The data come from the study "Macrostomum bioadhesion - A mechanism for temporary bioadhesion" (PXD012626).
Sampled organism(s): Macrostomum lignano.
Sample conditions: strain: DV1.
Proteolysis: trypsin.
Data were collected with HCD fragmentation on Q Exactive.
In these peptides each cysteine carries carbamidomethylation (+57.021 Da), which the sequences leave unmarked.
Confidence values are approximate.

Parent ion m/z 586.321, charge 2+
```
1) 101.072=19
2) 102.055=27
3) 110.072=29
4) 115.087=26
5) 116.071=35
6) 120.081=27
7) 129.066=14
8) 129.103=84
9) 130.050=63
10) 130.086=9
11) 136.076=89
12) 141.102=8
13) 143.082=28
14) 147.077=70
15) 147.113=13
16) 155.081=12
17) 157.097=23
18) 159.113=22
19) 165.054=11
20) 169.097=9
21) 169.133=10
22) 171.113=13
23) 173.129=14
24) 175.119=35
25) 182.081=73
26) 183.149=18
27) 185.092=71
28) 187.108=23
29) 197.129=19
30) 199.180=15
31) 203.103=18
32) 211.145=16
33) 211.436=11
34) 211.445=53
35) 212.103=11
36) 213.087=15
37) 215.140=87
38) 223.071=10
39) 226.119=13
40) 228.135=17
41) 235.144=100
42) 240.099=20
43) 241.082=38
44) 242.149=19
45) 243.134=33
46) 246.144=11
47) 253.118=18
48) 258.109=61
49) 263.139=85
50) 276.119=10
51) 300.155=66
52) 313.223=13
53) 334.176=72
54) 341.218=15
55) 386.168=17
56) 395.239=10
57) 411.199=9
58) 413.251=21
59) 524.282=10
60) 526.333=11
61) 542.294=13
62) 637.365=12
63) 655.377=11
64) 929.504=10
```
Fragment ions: 147.077 [y1]; 276.119 [y2]; 929.504 [y8]; 243.134 [b2]; 300.155 [b3]; 542.294 [b5]; 655.377 [b6]; 129.066 [y1-H2O]; 130.050 [y1-NH3]; 258.109 [y2-H2O]; 386.168 [y3-H2O]; 524.282 [b5-H2O]; 263.139 [b5-NH3^2]; 637.365 [b6-H2O]; 215.140 [a2]; 413.251 [internal GNKL]; 101.072 [Imm-Q]; 102.055 [Imm-E]
Rank 1: LEGNKLIQEQ, probability 99%
Matched intensity: 34%; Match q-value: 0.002; Order not fixed by the main ion series: L1-E2, N4-K5, I7-Q8